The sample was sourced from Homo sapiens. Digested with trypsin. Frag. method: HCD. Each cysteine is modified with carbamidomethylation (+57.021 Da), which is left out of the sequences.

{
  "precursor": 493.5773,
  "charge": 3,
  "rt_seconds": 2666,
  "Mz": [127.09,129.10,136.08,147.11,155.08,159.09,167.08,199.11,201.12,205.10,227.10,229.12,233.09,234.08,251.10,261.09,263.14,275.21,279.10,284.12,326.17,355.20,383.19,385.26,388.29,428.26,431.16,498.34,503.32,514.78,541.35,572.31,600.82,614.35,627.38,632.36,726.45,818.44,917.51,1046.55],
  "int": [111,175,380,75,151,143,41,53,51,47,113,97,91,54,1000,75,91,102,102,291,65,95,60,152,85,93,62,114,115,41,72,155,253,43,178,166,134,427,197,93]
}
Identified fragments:
147.11,y1
275.21,y2
388.29,y3
503.32,y4
632.36,y5
818.44,y6
917.51,y7
1046.55,y8
572.31,y9++
600.82,y10++
279.10,b2
129.10,y1-H2O
614.35,y5-H2O
514.78,y8-H2O++
261.09,b2-H2O
251.10,a2
127.09,int. GP-CO
155.08,int. GP
199.11,int. PE-CO
201.12,int. EV-CO
227.10,int. PE
229.12,int. EV
284.12,int. GPE
326.17,int. PEV
383.19,int. GPEV
431.16,int. WED
136.08,imm(Y)
159.09,imm(W)
Potential peptides:
1. N[Deamidated]YGPEVWEDIKK | 0.99
Elemental formula: C68H99N15O22
Explained intensity: 80%
Bonds covered: 10 of 11
Protein: Guanylate cyclase soluble subunit beta-1 (GUCY1B1, Q02153)
Residues the ladder does not order: N1-Y2